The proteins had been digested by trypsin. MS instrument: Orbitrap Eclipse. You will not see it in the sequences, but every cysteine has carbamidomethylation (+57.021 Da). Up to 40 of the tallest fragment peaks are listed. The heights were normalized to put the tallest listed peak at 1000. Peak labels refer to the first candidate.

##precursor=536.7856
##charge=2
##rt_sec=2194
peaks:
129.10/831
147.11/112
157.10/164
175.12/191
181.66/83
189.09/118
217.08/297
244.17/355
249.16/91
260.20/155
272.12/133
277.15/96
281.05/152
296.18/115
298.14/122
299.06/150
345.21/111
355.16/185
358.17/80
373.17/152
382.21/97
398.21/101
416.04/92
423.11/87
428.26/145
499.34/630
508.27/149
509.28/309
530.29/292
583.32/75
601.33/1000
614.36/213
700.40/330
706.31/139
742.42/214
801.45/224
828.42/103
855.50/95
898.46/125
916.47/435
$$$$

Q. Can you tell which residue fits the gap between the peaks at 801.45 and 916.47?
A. Delta = 115.02; match: aspartate (D) (residue mass 115.03).

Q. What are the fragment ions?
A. 147.11 is y1 +K, 244.17 is y2 +P, 345.21 is y3 +T, 530.29 is y5 +AN, 601.33 is y6 +A, 700.40 is y7 +V, 801.45 is y8 +T, 916.47 is y9 +D, 508.27 is y10^2+ +V, 157.10 is b2 +GV, 272.12 is b3 +D, 373.17 is b4 +T, 583.32 is y6-H2O, 898.46 is y9-H2O, 355.16 is b4-H2O, 129.10 is a2, 189.09 is internal DT-CO, 217.08 is internal DT, 358.17 is internal AANT

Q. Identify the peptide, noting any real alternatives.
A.
#1 GVDTVAANTPK (firm, 99%)

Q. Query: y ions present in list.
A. y1, y2, y3, y5, y6, y7, y8, y9 and y10.